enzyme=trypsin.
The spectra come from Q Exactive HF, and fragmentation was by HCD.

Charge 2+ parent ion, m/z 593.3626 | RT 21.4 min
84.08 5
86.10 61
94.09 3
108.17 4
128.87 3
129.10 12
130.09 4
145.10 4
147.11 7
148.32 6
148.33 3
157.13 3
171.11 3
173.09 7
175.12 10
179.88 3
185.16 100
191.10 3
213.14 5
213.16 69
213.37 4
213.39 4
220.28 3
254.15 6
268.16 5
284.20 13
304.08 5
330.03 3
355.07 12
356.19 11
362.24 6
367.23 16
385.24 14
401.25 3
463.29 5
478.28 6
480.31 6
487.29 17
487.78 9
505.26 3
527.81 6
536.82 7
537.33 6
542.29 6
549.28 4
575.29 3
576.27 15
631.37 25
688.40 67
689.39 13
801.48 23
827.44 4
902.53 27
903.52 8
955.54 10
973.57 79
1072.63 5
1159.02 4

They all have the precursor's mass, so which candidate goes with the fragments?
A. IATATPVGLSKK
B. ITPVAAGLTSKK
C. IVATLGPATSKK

Candidate C, IVATLGPATSKK.

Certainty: 99%
Ion assignments: y1+ (147.11), y3+ (362.24), y4+ (463.29), y6+ (631.37), y7+ (688.40), y8+ (801.48), y8++ (401.25), y9+ (902.53), y10+ (973.57), y10++ (487.29), y11+ (1072.63), y11++ (536.82), b2+ (213.16), b3+ (284.20), b4+ (385.24), y1-H2O+ (129.10), y1-NH3+ (130.09), y10-H2O++ (478.28), y11-H2O++ (527.81), b4-H2O+ (367.23), b5-H2O+ (480.31), a2+ (185.16), internal AT-CO (145.10), internal VA (171.11), internal AT (173.09), internal LGP (268.16), imm. K-NH3 (84.08), imm. L/I (86.10)